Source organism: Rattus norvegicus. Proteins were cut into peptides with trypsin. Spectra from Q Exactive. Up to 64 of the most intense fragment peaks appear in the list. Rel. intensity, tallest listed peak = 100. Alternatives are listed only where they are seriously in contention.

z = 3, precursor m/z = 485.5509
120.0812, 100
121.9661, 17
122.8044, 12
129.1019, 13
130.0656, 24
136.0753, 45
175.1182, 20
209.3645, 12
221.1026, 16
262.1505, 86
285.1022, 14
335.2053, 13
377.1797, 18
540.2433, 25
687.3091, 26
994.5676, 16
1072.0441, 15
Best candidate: M(+15.99)HPELGSFYDSR
Match confidence: fairly high, 95%
Mods: oxidation on M1
Elemental formula: C63H91N17O21S
Calculated mass: 1453.6296 Da
Mass error: +0.9 ppm
Share of listed intensity explained: 74%
Bond coverage: 6 of 11
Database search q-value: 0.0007
Measured neutral mass: 1453.631 Da
Marked peaks:
m/z 120.0812: imm. F
m/z 136.0753: imm. Y
m/z 175.1182: y1
m/z 221.1026: b2-CH4SO
m/z 262.1505: y2
m/z 285.1022: b2
m/z 377.1797: y3
m/z 540.2433: y4
m/z 687.3091: y5